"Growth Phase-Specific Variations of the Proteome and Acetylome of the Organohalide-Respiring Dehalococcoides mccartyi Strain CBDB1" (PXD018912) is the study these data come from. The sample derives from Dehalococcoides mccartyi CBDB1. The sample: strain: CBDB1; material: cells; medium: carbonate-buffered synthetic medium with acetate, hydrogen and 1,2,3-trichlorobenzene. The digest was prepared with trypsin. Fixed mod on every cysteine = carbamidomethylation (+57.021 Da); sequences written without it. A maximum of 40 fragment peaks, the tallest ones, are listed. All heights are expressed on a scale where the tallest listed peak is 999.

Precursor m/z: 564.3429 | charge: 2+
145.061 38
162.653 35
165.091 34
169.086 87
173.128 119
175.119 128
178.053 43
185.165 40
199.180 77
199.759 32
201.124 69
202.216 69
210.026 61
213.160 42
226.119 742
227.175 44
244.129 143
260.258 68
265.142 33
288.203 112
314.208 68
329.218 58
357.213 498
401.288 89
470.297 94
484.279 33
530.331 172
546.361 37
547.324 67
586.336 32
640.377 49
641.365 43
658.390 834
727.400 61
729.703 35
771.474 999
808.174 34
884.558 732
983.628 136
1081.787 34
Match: [Carbamyl]-TVLIQELIR
Certainty: 90%
Mods: carbamylation on the N-terminus; Chemical formula: C50H90N14O15; Precursor error: +0.2 ppm; Bond coverage: 8 of 8; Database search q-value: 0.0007
Peak identities:
145.061 38 b1
162.653 35 n/a
165.091 34 n/a
169.086 87 n/a
173.128 119 n/a
175.119 128 y1
178.053 43 n/a
185.165 40 int(VL-CO)
199.180 77 int(LI-CO)
199.759 32 n/a
201.124 69 n/a
202.216 69 n/a
210.026 61 n/a
213.160 42 int(VL)
226.119 742 b2-H2O
227.175 44 int(LI)
244.129 143 b2
260.258 68 n/a
265.142 33 n/a
288.203 112 y2
314.208 68 n/a
329.218 58 a3
357.213 498 b3
401.288 89 y3
470.297 94 b4
484.279 33 int(LIQE)
530.331 172 y4
546.361 37 n/a
547.324 67 n/a
586.336 32 n/a
640.377 49 y5-H2O
641.365 43 y5-NH3
658.390 834 y5
727.400 61 b6
729.703 35 n/a
771.474 999 y6
808.174 34 n/a
884.558 732 y7
983.628 136 y8
1081.787 34 n/a